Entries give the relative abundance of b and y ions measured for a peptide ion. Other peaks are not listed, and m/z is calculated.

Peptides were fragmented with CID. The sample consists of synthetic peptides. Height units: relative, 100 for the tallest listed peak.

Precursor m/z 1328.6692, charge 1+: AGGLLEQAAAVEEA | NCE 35
541.30	3	b6
669.36	6	b7
740.39	13	b8
788.38	3	y8
811.43	21	b9
882.47	44	b10
917.42	2	y9
981.54	100	b11
1030.51	1	y10
1110.58	47	b12
1200.61	1	y12
1239.62	56	b13

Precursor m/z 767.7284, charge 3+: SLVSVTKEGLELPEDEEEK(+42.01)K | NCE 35
300.19	3	b3
317.22	2	y2
387.22	2	b4
446.26	3	y3
486.29	3	b5
507.80	2	b10++
523.24	99	y8++
572.32	29	b11++
575.30	4	y4
579.78	30	y9++
587.34	3	b6
628.86	26	b12++
644.30	4	y10++
677.38	4	b13++
700.84	9	y11++
704.35	4	y5
715.43	4	b7
729.35	3	y12++
741.91	6	b14++
793.88	3	y13++
799.42	2	b15++
819.37	9	y6
844.48	4	b8
857.92	7	y14++
863.94	3	b16++
901.50	2	b9
908.45	28	y15++
928.46	6	b17++
948.42	7	y7
957.98	8	y16++
992.98	5	b18++
1001.50	37	y17++
1014.58	6	b10
1045.47	100	y8
1051.03	31	y18++
1078.04	24	b19++
1143.63	24	b11
1158.55	6	y9
1256.71	34	b12
1287.60	2	y10

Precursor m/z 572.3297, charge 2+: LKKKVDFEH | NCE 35
242.19	24	b2
249.69	4	b4++
285.12	5	y2
323.65	1	y5++
370.28	7	b3
387.69	5	y6++
430.27	2	b7++
432.19	29	y3
451.74	20	y7++
494.79	22	b8++
498.38	7	b4
515.79	36	y8++
547.21	25	y4
597.44	18	b5
646.28	21	y5
712.47	34	b6
774.38	36	y6
859.54	8	b7
902.47	62	y7
988.58	100	b8

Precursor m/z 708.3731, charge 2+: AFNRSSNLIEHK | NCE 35
284.17	15	y2
377.22	3	y6++
413.21	7	y3
489.26	4	b4
526.30	6	y4
566.79	2	b10++
576.29	4	b5
599.32	2	y10++
635.32	60	b11++
639.38	3	y5
663.32	19	b6
672.85	5	y11++
753.43	3	y6
777.36	5	b7
840.46	2	y7
890.45	15	b8
927.49	4	y8
1003.53	53	b9
1132.57	100	b10
1269.63	14	b11

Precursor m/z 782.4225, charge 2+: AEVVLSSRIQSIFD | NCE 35
281.11	25	y2
300.16	1	b3
394.20	4	y3
399.22	2	b4
481.23	19	y4
483.26	2	y8++
512.31	6	b5
526.77	1	y9++
542.31	6	b10++
583.31	4	y10++
585.83	19	b11++
599.34	2	b6
609.29	16	y5
632.85	4	y11++
642.37	26	b12++
682.38	5	y12++
686.37	6	b7
715.90	100	b13++
722.37	6	y6
746.90	9	y13++
842.47	9	b8
878.47	4	y7
955.56	27	b9
965.51	5	y8
1052.54	6	y9
1083.62	64	b10
1165.62	1	y10
1170.65	15	b11
1283.73	45	b12

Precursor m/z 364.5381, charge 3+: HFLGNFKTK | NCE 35
147.11	6	y1
199.61	1	b3++
228.12	3	b4++
248.16	23	y2
262.17	18	y4++
285.13	40	b2
319.19	12	y5++
347.70	13	y6++
358.68	100	b6++
376.26	19	y3
398.22	19	b3
404.24	38	y7++
422.73	5	b7++
455.24	47	b4
473.25	31	b8++
477.77	58	y8++
523.32	25	y4
569.28	27	b5
637.37	4	y5
694.39	17	y6
716.35	9	b6

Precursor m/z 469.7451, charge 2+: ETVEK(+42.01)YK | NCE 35
147.11	12	y1
231.10	4	b2
305.17	2	y4++
310.18	100	y2
330.17	2	b3
354.70	29	y5++
396.69	2	b6++
405.22	4	y6++
459.21	7	b4
480.28	87	y3
609.32	65	y4
629.31	1	b5
708.39	17	y5
792.38	5	b6
809.44	5	y6

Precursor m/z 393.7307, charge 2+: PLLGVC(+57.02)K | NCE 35
147.11	3	y1
211.14	39	b2
307.14	6	y2
324.23	9	b3
381.25	4	b4
406.21	2	y3
463.23	33	y4
480.32	2	b5
576.32	100	y5
640.35	3	b6
689.40	14	y6

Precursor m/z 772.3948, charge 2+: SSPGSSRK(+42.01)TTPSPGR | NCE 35
232.14	1	y2
329.15	27	b4
330.16	5	b7++
415.21	2	b8++
416.23	8	y4
443.24	7	y8++
513.28	100	y5
521.29	6	y9++
564.79	12	b11++
608.30	9	b12++
614.33	44	y6
636.84	4	y12++
656.83	3	b13++
659.31	38	b7
685.34	97	b14++
715.37	41	y7
728.88	19	y14++
829.42	15	b8
885.48	52	y8
930.46	22	b9
1031.51	58	b10
1041.58	16	y9
1128.56	4	b11
1215.64	67	y11
1369.72	31	y13

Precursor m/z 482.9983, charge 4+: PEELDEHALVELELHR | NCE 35
156.59	4	y2++
175.12	6	y1
185.44	3	y4+++
213.13	14	y3++
227.10	10	b2
277.66	3	y4++
312.18	26	y2
334.20	29	y5++
356.15	6	b3
398.72	5	y6++
406.23	16	y10+++
425.26	71	y3
448.25	9	y7++
449.25	100	y11+++
461.20	21	b8++
469.23	8	b4
504.80	13	y8++
517.74	19	b9++
525.28	8	y13+++
540.31	30	y9++
554.30	34	y4
567.28	29	b10++
568.30	17	y14+++
584.26	70	b5
585.62	18	b15+++
608.84	5	y10++
611.31	6	y15+++
631.80	60	b11++
667.39	12	y5
688.34	19	b12++
713.30	3	b6
730.88	6	y12++
752.86	18	b13++
787.42	3	y13++
796.43	5	y6
809.40	3	b14++
921.39	3	b8
1034.48	5	b9
1133.55	3	b10
1262.59	3	b11

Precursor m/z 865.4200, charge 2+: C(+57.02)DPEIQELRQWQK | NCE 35
502.16	1	b4
615.24	5	b5
728.34	100	b11++
743.30	1	b6
745.41	3	y5
792.37	3	b12++
858.49	2	y6
987.54	3	y7
1115.60	5	y8
1141.53	2	b9
1228.68	2	y9
1269.59	2	b10
1454.78	1	y11
1455.67	3	b11
1583.73	1	b12

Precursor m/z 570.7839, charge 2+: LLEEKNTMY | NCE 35
182.08	25	y1
227.18	31	b2
313.12	11	y2
356.22	8	b3
414.17	2	y3
414.73	4	b7++
457.70	17	y7++
480.25	22	b8++
485.26	10	b4
514.24	6	y8++
528.21	3	y4
613.36	4	b5
656.31	12	y5
727.40	3	b6
785.35	26	y6
828.45	28	b7
914.39	100	y7
959.49	93	b8
1027.48	4	y8

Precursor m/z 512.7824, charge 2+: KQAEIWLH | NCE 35
156.08	32	y1
257.16	4	b2
269.16	14	y2
285.67	1	b5++
328.20	2	b3
384.71	4	y6++
435.25	1	b7++
448.73	6	y7++
455.24	23	y3
457.24	6	b4
568.32	14	y4
570.32	14	b5
697.37	11	y5
756.40	18	b6
768.40	52	y6
869.49	100	b7
896.46	55	y7

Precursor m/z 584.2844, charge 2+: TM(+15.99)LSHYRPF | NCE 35
249.09	39	b2
263.14	55	y2
360.18	15	y5++
362.17	22	b3
403.70	12	y6++
419.24	44	y3
449.21	10	b4
453.22	25	b7++
460.24	55	y7++
501.74	23	b8++
533.76	33	y8++
719.36	83	y5
749.33	27	b6
806.39	100	y6
905.43	65	b7
919.48	92	y7
1066.51	1	y8